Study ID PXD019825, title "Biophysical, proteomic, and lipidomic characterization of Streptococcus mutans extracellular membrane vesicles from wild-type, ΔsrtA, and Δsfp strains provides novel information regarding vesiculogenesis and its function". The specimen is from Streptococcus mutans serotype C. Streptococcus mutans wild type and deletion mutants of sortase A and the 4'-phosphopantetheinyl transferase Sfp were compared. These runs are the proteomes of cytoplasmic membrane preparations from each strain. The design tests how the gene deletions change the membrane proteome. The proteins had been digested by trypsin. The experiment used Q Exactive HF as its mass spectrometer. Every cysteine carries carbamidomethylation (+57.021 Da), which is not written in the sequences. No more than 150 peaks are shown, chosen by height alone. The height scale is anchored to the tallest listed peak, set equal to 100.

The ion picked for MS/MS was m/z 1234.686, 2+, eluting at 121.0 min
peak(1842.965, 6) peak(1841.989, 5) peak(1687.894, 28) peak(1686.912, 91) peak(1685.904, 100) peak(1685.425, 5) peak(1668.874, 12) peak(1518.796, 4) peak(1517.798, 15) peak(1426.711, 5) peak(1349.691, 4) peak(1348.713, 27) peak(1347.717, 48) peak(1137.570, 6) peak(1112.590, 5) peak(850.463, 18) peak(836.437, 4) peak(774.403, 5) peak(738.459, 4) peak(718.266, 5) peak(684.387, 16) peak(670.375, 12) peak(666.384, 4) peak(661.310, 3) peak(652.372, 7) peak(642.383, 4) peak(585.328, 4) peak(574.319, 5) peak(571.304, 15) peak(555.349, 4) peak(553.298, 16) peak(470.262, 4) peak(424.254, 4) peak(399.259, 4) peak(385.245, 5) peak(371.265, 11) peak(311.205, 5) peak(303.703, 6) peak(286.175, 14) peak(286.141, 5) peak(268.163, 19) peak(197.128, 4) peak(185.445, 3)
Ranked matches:
  LTAIVEGVPAGLPLTADYINAELK: fairly confident, 90%
Mods: none; Elemental formula: C113H186N26O35; Calculated monoisotopic mass: 2467.3574 Da; Explained intensity: 75%; Cleavages seen: 10 of 23; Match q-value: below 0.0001; Source protein: Chorismate synthase (aroC, A0AAX1K596); Position in protein: 14-37; Precursor neutral mass: 2467.357 Da; Order not fixed by the main ion series: L1-A3, V5-E6, P9-A10, G11-L12, P13-L14, T15-D17, Y18-I19, N20-K24
Ions assigned:
y16: 1685.904
y16+i: 1686.912
y12: 1347.717
y12+i: 1348.713
b3-18: 268.163
y7: 850.463
b7: 684.387
y14: 1517.798
b3: 286.175
y16-17: 1668.874
y6-17: 670.375
a4: 371.265
y10: 1137.570
internal-VEG: 286.141
y18: 1841.989
internal-TAIV: 385.245
y5: 574.319
b2-18: 197.128
b4: 399.259
y14+i: 1518.796
b7-18: 666.384